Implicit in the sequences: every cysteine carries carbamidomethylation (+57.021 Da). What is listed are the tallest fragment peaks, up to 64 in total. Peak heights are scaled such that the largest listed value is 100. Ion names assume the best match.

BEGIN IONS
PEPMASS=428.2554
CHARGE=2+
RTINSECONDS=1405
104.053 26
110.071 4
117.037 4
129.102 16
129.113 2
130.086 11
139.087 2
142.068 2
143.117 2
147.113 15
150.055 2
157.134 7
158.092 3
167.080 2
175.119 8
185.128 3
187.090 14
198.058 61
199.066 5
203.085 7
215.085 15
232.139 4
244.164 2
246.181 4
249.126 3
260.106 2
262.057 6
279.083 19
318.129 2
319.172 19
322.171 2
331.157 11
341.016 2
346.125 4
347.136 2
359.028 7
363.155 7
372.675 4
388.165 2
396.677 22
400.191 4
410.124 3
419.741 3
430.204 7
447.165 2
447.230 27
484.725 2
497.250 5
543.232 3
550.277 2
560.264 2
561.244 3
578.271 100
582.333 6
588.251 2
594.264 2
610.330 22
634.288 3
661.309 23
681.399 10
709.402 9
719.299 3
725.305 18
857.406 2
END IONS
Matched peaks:
ion	m/z
y1-H2O	129.102
imm. R	129.113
y1-NH3	130.086
y1	147.113
y2	246.181
b4²⁺	249.126
b3	400.191
prec-NH3²⁺	419.741
b4	497.250
a5	582.333
b5	610.330
a6	681.399
b6	709.402
Ranking: {"NREPLVK": "strong, 90%"}
Mods: none | Calculated mass: 854.4974 Da | Error: -1.3 ppm | Share of listed intensity explained: 18% | Cleavages seen: 4 of 6 | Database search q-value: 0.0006 | From protein: Presenilin-associated rhomboid-like protein, mitochondrial (Parl, Q5XJY4) | Protein positions: 354-360 | Order taken from the database: N1-E3
Apparently also in the isolation window: MM[+15.9949]MQSGR, 2+, precursor 428.68. Ions: y1 175.119, y2 232.139, b2 279.083, y3 319.172, b3 410.124, y4 447.230, y5 578.271, y6 725.305

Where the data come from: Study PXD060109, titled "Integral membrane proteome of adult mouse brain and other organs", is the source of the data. Material from Mus musculus was analysed. The sample: genotype: wild type; material: spleen; extract: integral membrane fraction (carbonate-extracted); time: adult. Proteolysis was carried out with trypsin.